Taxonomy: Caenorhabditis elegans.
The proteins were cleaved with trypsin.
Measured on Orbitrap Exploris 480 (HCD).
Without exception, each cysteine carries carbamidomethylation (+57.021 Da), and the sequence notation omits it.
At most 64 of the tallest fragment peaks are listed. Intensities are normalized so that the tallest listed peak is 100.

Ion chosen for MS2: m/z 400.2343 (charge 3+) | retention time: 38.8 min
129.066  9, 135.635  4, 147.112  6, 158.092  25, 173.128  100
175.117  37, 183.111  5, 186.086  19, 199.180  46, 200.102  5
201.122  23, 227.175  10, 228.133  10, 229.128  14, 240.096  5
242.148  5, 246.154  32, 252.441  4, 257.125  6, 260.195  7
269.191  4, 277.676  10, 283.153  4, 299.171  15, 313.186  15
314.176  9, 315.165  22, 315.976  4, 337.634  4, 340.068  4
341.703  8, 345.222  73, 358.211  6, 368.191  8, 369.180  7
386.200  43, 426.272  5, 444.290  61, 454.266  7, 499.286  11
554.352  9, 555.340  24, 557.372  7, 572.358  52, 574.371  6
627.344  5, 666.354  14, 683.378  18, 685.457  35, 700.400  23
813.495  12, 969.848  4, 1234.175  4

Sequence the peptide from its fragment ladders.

With a charge of 3+, the precursor at m/z 400.2343 amounts to 1197.681 Da as a neutral molecule.

y fragments, read from the C-terminus, starting with one water and one proton (19.018):
y1 175.117: +156.099 = R
y2 246.154: +71.037 = A
y3 345.222: +99.068 = V
y4 444.290: +99.068 = V
y5 572.358: +128.068 = Q
y6 700.400: +128.042 = Q
y7 813.495: +113.095 = L/I
Spacing between the final y ion and MH+: 385.19 = an unread stretch

b series read N-terminus first; origin at a proton (1.007):
b2 201.122: +200.115 = perhaps L/I + S, or T + V (order unknown)
b3 315.165: +114.043 = N
b4 386.200: +71.035 = A
b5 499.286: +113.086 = L/I
b6 627.344: +128.058 = Q

Sequence with mass gaps: <gap 200.115>NALQQVVAR. Mass does not tell L from I, so L stands for either.

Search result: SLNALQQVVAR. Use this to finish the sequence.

200.115: SL, 200.116 by calculation
Its calculated mass is 1197.683 Da, and the precursor gives 1197.681.

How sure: 99%
Annotation: y1+ 175.117, y2+ 246.154, y3+ 345.222, y4+ 444.290, y5+ 572.358, y6+ 700.400, y7+ 813.495, b2+ 201.122, b3+ 315.165, b4+ 386.200, b5+ 499.286, b6+ 627.344, y1-NH3+ 158.092, y2-NH3+ 229.128, y6-NH3+ 683.378, b2-H2O+ 183.111, b4-H2O+ 368.191, b4-NH3+ 369.180, a2+ 173.128, internal NA 186.086, internal LN 228.133, internal LQ 242.148, internal QQ 257.125, internal LNA 299.171, internal ALQ 313.186